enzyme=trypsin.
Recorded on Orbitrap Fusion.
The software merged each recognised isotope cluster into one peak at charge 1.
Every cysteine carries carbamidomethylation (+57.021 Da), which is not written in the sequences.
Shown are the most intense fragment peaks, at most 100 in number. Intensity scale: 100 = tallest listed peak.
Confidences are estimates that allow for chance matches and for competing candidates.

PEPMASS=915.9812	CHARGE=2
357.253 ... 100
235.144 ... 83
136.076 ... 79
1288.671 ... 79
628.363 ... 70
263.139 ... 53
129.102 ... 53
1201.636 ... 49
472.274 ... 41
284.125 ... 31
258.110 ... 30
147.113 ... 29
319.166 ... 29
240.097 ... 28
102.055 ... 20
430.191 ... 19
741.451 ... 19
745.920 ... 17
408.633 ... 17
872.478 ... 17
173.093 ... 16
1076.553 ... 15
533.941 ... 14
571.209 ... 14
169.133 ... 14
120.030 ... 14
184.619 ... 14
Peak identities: 147.113 [y1]; 357.253 [y3]; 472.274 [y4]; 628.363 [y6]; 741.451 [y7]; 872.478 [y8]; 1201.636 [y11]; 1288.671 [y12]; 173.093 [b2]; 430.191 [b4]; 129.102 [y1-H2O]; 284.125 [b3-H2O]; 102.055 [imm. E]
Assignment: ATEQLSSLEMIGVDPLK, 0.99
Modified residues: none | Mass error: +1.8 ppm | Matched intensity: 56% | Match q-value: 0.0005 | Stretches of unproven order: A1-T2, E3-Q4, S7-E9, G12-V13, P15-L16